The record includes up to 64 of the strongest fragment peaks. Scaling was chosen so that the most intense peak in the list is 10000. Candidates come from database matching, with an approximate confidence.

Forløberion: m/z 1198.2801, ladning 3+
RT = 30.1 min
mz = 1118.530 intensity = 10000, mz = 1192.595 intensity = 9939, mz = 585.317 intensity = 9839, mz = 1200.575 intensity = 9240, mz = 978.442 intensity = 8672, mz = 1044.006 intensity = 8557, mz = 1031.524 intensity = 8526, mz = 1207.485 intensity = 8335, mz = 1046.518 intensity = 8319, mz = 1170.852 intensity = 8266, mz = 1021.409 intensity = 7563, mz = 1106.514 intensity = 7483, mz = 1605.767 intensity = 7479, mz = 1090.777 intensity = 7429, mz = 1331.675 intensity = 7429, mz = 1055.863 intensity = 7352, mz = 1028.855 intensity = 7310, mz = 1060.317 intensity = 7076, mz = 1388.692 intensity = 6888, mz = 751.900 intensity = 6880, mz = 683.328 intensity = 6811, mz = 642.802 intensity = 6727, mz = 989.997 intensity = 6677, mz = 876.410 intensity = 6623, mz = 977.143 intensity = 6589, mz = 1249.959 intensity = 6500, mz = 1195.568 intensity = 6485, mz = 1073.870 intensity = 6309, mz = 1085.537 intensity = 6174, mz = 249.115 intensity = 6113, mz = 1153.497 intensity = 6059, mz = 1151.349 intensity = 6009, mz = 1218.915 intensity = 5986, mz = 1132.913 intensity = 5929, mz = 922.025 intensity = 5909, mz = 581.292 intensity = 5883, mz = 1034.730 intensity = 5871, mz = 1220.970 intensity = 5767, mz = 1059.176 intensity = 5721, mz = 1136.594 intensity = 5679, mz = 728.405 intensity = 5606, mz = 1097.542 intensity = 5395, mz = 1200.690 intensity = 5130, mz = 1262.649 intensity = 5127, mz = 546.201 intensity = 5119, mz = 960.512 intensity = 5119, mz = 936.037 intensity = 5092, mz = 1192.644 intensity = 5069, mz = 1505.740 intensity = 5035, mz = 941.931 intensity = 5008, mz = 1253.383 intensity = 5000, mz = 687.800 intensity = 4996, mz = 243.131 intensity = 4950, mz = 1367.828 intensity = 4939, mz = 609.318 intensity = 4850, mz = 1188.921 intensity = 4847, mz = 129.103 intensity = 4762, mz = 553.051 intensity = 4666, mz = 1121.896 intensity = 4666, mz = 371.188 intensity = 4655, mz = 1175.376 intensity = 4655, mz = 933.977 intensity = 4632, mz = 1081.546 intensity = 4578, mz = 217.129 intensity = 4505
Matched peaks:
- y5, 609.318
- y10++, 581.292
- y12 +GL, 1331.675
- y13 +G, 1388.692
- b5, 585.317
- b10, 1085.537
- b11 +D, 1200.575
- b15++, 876.410
- b18++ +LNL, 1046.518
- y1-H2O, 129.103
- p-NH3+++, 1192.595
Interpretation: KLDLDSDGQLDFQEFLNLIGGLAIAC(cam)HDSFIK
Conf.: 0.90
Modified residues: carbamidomethylation on C26 | Calculated monoisotopic mass: 3591.7919 Da | From protein: Protein S100-A11 (S100A11, P31950) | Residues: 64-95 | Residues the ladder does not order: K1-D5, S6-L10, F12-F15, L16-L18, G21-L22, A23-H27, D28-K32

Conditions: The sample analysed here came from Sus scrofa domesticus. The sample: strain: Large White x Landrace crossbred sows; time: day 6 after onset of estrus or insemination; method: Agilent 6550 Q-TOF, reversed-phase C18, positive ESI, auto MS/MS. The protease used was trypsin. Fragmentation method: CID.